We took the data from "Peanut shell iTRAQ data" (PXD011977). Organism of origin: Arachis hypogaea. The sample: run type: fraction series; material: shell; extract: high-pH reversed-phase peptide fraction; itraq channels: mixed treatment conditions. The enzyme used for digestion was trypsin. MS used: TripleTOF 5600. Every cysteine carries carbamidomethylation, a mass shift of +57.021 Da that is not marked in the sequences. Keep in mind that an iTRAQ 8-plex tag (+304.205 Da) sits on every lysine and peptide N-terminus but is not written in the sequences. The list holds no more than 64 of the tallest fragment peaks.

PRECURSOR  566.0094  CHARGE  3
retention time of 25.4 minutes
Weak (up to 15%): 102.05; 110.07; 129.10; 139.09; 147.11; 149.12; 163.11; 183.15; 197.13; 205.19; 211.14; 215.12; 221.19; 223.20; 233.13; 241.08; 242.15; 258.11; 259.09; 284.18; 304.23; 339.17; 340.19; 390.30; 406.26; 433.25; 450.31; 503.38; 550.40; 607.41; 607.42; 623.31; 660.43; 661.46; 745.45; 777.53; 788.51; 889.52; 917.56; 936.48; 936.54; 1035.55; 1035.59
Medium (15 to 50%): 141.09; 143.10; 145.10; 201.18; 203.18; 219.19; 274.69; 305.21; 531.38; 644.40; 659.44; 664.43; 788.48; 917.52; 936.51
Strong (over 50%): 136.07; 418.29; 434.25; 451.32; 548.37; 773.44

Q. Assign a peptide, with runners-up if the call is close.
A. EPIEYVIPK
Reliability: 0.99

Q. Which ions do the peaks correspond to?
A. 136.07 (imm Y) | 211.14 (internal PI) | 274.69 (y2(2+)) | 340.19 (internal PIE) | 406.26 (a1) | 434.25 (b1) | 451.32 (y1) | 548.37 (y2) | 644.40 (b3) | 661.46 (y3) | 745.45 (a4) | 773.44 (b4) | 936.51 (b5) | 1035.55 (b6) | 1035.59 (y6-NH3)
Probable co-eluting peptide: ILQEEIGGVK, charge 3, m/z 565.35; its peaks: 531.38 (b2) | 607.41 (y3) | 659.44 (b3) | 664.43 (y4) | 788.48 (b4) | 917.52 (b5)